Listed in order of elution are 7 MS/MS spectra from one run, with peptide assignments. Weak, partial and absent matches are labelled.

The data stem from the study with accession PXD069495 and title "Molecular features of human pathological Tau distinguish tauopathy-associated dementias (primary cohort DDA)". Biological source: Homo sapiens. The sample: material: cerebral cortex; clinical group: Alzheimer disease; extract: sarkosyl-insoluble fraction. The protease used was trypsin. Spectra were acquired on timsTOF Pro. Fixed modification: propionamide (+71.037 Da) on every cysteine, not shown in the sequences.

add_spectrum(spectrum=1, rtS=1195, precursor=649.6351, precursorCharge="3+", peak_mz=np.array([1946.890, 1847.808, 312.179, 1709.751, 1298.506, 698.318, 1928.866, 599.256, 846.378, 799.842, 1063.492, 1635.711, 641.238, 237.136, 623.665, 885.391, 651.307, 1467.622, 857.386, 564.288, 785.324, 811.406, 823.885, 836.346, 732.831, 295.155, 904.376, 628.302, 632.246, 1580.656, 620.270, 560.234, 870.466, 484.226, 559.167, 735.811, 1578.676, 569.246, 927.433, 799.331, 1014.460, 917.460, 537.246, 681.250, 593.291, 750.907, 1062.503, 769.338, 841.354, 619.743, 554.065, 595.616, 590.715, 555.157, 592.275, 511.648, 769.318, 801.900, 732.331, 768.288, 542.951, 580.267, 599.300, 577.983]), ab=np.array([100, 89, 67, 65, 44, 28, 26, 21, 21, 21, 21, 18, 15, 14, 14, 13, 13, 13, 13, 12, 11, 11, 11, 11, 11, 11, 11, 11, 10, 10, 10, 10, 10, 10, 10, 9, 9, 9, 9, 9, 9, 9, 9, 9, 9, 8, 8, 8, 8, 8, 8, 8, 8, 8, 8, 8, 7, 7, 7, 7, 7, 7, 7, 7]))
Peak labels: none
Candidates, best first: no reliable match
Neutral mass: 1945.883 Da

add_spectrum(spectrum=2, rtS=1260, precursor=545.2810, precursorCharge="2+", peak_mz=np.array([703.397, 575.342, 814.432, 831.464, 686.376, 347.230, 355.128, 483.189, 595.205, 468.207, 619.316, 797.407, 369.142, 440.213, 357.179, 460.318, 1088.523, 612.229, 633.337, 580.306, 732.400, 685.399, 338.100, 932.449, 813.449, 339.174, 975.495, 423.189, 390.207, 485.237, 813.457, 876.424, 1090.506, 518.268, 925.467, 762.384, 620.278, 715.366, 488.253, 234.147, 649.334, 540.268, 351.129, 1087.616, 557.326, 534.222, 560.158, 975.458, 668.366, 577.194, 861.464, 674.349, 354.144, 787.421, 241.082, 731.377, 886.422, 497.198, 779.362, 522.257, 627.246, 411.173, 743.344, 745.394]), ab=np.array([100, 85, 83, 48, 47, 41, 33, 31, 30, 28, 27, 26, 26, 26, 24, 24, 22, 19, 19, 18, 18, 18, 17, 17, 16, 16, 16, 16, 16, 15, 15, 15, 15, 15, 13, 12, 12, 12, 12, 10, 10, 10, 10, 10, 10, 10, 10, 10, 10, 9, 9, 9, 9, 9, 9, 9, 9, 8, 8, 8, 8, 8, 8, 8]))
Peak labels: 234.147 [y2 +SK]; 347.230 [y3 +L]; 460.318 [y4 +I]; 575.342 [y5 +D]; 703.397 [y6 +Q]; 831.464 [y7 +Q]; 557.326 [y5-H2O]; 685.399 [y6-H2O]; 686.376 [y6-NH3]; 813.449 [y7-H2O]; 814.432 [y7-NH3]; 241.082 [b2-H2O]; 369.142 [b3-H2O]; 497.198 [b4-H2O]; 612.229 [b5-H2O]; 357.179 [int(QDI)]; 485.237 [int(QQDI)]
Candidates, best first:
* EEQQDILSK (0.98)
Chemical formula: C45H76N12O19; Protein's organism: Homo sapiens; Neutral mass: 1088.547 Da; Order not fixed by the main ion series: S8-K9

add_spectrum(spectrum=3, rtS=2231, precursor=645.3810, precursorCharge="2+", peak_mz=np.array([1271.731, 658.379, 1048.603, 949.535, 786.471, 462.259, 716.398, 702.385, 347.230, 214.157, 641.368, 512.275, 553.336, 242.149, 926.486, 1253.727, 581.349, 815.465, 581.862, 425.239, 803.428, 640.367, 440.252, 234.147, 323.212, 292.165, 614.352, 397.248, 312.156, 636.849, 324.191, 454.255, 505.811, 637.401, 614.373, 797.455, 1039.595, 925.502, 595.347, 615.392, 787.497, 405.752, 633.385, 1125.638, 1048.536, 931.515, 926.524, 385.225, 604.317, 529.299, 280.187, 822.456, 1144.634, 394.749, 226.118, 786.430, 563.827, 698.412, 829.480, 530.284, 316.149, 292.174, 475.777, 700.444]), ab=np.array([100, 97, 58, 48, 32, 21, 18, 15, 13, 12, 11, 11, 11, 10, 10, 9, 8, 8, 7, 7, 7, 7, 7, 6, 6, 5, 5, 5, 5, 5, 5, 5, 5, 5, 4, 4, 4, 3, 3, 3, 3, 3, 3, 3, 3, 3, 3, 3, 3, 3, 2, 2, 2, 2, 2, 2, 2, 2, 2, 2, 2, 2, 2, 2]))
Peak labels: none
Candidates, best first: unassigned
Neutral mass: 1288.747 Da

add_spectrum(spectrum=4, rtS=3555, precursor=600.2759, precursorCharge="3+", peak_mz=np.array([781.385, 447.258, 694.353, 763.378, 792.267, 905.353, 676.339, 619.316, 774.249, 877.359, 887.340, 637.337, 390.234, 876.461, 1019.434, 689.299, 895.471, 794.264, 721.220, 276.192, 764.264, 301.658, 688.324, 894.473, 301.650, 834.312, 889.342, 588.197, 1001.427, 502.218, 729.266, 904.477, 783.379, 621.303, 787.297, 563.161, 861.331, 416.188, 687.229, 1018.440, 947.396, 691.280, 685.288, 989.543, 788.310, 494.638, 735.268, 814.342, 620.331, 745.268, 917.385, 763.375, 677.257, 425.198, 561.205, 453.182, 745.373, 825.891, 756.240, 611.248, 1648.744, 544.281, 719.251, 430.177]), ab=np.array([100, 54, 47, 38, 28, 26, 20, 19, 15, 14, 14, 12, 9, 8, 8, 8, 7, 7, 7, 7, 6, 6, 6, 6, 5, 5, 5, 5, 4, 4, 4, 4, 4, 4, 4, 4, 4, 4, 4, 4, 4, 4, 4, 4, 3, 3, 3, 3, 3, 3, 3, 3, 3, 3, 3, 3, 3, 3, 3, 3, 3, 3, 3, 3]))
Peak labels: none
Candidates, best first: unknown
Neutral mass: 1797.806 Da

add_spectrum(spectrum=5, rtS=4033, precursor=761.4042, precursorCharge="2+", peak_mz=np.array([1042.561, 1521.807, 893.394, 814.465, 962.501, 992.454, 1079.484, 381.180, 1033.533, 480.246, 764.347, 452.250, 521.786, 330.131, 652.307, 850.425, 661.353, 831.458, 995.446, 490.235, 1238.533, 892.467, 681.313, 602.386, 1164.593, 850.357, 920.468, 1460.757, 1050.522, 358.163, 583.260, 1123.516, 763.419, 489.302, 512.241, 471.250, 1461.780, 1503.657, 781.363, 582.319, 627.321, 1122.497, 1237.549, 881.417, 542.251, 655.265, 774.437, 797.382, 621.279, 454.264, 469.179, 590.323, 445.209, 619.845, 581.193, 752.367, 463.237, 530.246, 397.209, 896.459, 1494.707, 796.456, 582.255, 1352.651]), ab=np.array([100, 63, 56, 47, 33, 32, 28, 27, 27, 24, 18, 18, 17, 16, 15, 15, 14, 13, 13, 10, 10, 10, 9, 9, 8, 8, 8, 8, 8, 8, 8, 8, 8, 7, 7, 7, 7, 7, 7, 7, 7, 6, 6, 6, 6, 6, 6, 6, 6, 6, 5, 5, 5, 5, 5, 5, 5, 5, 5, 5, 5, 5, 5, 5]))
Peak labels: none
Candidates, best first: no peptide assigned
Neutral mass: 1520.794 Da

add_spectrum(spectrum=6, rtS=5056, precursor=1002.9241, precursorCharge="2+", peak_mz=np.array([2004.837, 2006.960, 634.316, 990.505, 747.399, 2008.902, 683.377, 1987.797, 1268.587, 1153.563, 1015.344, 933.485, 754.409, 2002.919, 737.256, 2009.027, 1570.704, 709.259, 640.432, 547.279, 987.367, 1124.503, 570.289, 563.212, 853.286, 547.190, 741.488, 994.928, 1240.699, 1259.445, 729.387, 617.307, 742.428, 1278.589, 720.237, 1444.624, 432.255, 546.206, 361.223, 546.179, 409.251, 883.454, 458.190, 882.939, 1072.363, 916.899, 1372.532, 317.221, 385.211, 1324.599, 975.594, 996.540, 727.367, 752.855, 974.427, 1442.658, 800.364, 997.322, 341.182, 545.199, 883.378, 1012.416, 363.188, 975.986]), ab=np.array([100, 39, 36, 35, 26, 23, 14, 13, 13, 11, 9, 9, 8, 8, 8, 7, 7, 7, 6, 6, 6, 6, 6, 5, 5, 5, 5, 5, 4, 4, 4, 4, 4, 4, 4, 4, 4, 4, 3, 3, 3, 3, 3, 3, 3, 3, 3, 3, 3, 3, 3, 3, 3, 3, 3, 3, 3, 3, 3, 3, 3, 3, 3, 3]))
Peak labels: 432.255 [y3 +REK]; 1268.587 [y10]; 737.256 [b6]; 2004.837 [precursor]
Candidates, best first:
* DSEEEFGSERDEYREK (0.45)
Neutral mass: 2003.834 Da

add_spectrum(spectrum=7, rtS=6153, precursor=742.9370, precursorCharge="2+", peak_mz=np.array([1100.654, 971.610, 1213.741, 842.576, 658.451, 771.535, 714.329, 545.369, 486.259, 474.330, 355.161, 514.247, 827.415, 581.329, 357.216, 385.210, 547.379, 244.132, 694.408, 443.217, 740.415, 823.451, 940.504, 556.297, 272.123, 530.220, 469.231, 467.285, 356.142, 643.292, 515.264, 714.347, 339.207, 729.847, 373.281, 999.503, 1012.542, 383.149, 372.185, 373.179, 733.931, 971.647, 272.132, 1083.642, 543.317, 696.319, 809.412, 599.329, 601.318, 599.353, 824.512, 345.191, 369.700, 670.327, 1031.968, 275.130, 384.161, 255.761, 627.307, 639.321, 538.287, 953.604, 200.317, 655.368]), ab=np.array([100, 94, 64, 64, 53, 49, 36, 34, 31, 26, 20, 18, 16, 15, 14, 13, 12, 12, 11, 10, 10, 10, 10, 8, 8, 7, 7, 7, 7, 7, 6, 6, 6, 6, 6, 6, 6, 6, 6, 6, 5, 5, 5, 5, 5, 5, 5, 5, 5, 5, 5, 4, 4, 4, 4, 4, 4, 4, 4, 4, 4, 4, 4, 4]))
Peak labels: none
Candidates, best first: no reliable match
Neutral mass: 1483.859 Da